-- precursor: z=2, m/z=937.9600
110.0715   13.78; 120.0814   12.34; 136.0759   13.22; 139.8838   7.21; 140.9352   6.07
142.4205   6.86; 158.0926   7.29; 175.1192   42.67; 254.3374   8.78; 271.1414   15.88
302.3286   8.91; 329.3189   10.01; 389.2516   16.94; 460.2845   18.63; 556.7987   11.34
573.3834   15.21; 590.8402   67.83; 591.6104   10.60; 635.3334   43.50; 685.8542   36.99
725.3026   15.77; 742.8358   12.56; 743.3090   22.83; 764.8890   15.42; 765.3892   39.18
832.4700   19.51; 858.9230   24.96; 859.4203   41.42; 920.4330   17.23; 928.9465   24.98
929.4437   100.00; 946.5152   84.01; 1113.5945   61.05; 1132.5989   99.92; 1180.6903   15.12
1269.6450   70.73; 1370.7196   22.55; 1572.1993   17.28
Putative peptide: ASGMGTTHWNQMLATLR, 99%
Backbone bonds with an ion: 10 of 16; Measured neutral mass: 1873.905 Da
Fragment matches:
110.0715   13.78 imm H; 120.0814   12.34 ?; 136.0759   13.22 ?; 139.8838   7.21 ?; 140.9352   6.07 ?
142.4205   6.86 ?; 158.0926   7.29 y1-NH3; 175.1192   42.67 y1; 254.3374   8.78 ?; 271.1414   15.88 ?
302.3286   8.91 ?; 329.3189   10.01 ?; 389.2516   16.94 y3; 460.2845   18.63 y4; 556.7987   11.34 ?
573.3834   15.21 ?; 590.8402   67.83 ?; 591.6104   10.60 ?; 635.3334   43.50 y10²⁺; 685.8542   36.99 y11²⁺
725.3026   15.77 b8-H2O; 742.8358   12.56 ?; 743.3090   22.83 b8; 764.8890   15.42 y13²⁺; 765.3892   39.18 ?
832.4700   19.51 y7; 858.9230   24.96 y15²⁺; 859.4203   41.42 y15²⁺+i; 920.4330   17.23 ?; 928.9465   24.98 prec-H2O²⁺
929.4437   100.00 prec-NH3²⁺; 946.5152   84.01 y8; 1113.5945   61.05 ?; 1132.5989   99.92 y9; 1180.6903   15.12 ?
1269.6450   70.73 y10; 1370.7196   22.55 y11; 1572.1993   17.28 ?

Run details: The sample is from Homo sapiens. Fragmentation method: HCD.